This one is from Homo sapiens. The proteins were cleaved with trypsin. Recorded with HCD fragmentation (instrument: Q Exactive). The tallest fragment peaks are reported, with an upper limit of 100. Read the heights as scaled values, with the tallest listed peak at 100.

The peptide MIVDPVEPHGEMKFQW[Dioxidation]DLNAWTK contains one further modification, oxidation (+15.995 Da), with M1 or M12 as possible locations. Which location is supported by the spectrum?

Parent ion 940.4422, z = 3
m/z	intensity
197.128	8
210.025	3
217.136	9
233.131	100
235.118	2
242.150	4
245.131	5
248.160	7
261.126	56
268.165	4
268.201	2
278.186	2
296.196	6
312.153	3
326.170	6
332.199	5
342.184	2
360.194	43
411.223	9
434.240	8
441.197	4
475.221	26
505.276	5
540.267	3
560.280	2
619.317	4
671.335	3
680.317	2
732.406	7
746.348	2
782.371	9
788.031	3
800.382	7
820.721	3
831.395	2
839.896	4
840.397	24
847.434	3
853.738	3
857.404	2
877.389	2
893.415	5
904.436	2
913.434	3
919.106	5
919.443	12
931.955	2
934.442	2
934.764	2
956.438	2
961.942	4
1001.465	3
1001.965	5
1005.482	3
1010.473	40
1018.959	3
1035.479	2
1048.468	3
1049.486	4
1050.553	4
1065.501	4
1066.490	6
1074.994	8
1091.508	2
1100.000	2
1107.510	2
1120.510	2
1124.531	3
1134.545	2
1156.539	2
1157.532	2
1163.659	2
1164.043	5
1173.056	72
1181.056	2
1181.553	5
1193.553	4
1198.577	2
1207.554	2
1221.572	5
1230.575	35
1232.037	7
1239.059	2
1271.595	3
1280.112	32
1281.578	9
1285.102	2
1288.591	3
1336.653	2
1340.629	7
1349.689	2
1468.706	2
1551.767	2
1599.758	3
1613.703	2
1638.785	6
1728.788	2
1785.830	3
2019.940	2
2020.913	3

b2 at 261.126, b3 at 360.194 and y19++ at 1173.056: consistent with M1, not with M12. The modification is on M1: M[Oxidation]IVDPVEPHGEMKFQW[Dioxidation]DLNAWTK.

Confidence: 90%
Fragment assignments:
m/z 197.13: b2-CH4SO
m/z 233.13: a2
m/z 235.12: internal-PH
m/z 248.16: y2
m/z 261.13: b2
m/z 296.20: b3-CH4SO
m/z 312.15: internal-VDP
m/z 326.17: internal-PVE
m/z 332.20: a3
m/z 342.18: b3-H2O
m/z 360.19: b3
m/z 411.22: b4-CH4SO
m/z 434.24: y3
m/z 441.20: internal-DPVE
m/z 475.22: b4
m/z 505.28: y4
m/z 560.28: internal-PVEPH
m/z 619.32: y5
m/z 671.34: b6
m/z 680.32: internal-PHGEMK
m/z 732.41: y6
m/z 782.37: b7-H2O
m/z 800.38: b7
m/z 847.43: y7
m/z 853.74: y21+++
m/z 893.42: y14++
m/z 919.11: parent-CH4SO+++
m/z 919.44: parent-CH4SO+++ isotope
m/z 934.44: parent-H2O+++
m/z 934.76: parent-NH3+++
m/z 961.94: y15++
m/z 1001.47: y16-H2O++
m/z 1001.97: y16-NH3++
m/z 1010.47: y16++
m/z 1048.47: y8-NH3
m/z 1065.50: y8
m/z 1066.49: y17-NH3++
m/z 1074.99: y17++
m/z 1091.51: b10
m/z 1124.53: y18++
m/z 1164.04: y19-H2O++
m/z 1173.06: y19++
m/z 1193.55: y9
m/z 1221.57: y20-H2O++
m/z 1230.58: y20++
m/z 1271.60: y21-NH3++
m/z 1280.11: y21++
m/z 1336.65: y22++
m/z 1340.63: y10
m/z 1468.71: y11
m/z 1599.76: y12
m/z 1728.79: y13
m/z 1785.83: y14
m/z 2019.94: y16